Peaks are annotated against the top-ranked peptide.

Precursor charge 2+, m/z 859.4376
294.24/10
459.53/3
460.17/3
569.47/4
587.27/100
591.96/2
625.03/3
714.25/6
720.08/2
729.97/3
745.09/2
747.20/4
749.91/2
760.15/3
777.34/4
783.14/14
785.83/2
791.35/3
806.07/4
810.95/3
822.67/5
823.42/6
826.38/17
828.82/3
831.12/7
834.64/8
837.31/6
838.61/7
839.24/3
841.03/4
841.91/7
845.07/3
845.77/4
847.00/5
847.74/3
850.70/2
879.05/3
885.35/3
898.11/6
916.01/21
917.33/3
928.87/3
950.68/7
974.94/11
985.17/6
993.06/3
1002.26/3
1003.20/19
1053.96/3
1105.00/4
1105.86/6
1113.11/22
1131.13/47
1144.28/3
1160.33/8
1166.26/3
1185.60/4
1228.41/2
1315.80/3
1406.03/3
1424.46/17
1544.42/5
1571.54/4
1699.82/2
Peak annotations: y2 (294.24); y5 (587.27); b6 (714.25); b7-18 (783.14); b8 (916.01); y8 (917.33); b9-18 (985.17); b9 (1003.20); b10-18 (1113.11); b10 (1131.13); b11 (1228.41); b13 (1424.46); b14 (1571.54)
Call: [+43.0058]-LDLDLTSDSQPPVFK
Match probability: 0.90
Competing matches: none found
PTMs: carbamylation on the N-terminus | Formula: C76H120N18O27 | Calculated monoisotopic mass: 1716.8570 Da | Cleavages seen: 8 of 14 | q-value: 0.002 | Source protein: Transcription intermediary factor 1-beta (Trim28, Q62318) | Residues: 493-507 | Protein's organism: Mus musculus | Neutral mass: 1716.861 Da | Residues the ladder does not order: L1-T6, P12-V13

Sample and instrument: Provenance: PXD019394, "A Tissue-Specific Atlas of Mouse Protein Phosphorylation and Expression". Species sampled: Mus musculus. Conditions of this sample: run type: fraction series; material: testis; extract: phosphopeptides, SCX-IMAC enrichment; fraction: 2. Proteins were proteolysed with trypsin. Mass spectrometer LTQ Orbitrap, fragmentation CID. Fragments were measured at unit resolution, so match them within 0.5 m/z.